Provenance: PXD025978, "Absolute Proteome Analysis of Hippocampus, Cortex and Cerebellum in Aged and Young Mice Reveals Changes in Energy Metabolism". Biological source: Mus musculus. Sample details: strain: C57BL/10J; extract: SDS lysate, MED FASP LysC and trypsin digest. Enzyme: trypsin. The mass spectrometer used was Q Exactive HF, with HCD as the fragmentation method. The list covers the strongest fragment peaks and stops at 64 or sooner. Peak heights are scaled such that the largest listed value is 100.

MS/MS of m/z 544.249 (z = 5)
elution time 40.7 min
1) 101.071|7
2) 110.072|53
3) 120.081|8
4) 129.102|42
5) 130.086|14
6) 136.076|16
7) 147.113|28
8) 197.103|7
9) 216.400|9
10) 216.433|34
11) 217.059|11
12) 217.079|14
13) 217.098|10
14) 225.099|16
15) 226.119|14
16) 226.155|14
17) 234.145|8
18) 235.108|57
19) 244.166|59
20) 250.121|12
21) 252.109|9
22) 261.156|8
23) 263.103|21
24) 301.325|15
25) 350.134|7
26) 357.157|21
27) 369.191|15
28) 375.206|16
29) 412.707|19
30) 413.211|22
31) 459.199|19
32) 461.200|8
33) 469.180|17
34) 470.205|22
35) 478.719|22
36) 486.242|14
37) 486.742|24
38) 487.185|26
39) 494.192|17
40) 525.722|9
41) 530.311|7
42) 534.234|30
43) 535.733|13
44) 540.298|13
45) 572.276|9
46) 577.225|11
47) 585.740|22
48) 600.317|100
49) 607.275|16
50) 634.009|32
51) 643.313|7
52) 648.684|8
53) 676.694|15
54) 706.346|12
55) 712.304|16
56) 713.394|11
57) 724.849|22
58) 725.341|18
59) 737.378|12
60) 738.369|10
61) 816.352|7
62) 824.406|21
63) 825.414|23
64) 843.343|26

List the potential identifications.
NHRESNSNQCVYAAHNSVVIDECK (prob. 99%)

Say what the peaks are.
101.071 → imm. Q
110.072 → imm. H
129.102 → y1-H2O
130.086 → y1-NH3
136.076 → imm. Y
147.113 → y1
250.121 → y2
252.109 → b2
461.200 → b8-H2O(2+)
470.205 → b8(2+)
494.192 → y4
525.722 → b9-NH3(2+)
534.234 → b9(2+)
572.276 → y10(2+)
577.225 → b10-NH3(2+)
585.740 → b10(2+)
607.275 → y5
643.313 → y12(2+)
706.346 → y6
724.849 → y13(2+)
Probable second peptide in the scan: DFSHPQMPK/2 at m/z 543.76, with y2 244.166, b2 263.103, b3 350.134, y3 375.206, y5 600.317, b6 712.304, y6 737.378, y7 824.406, b7 843.343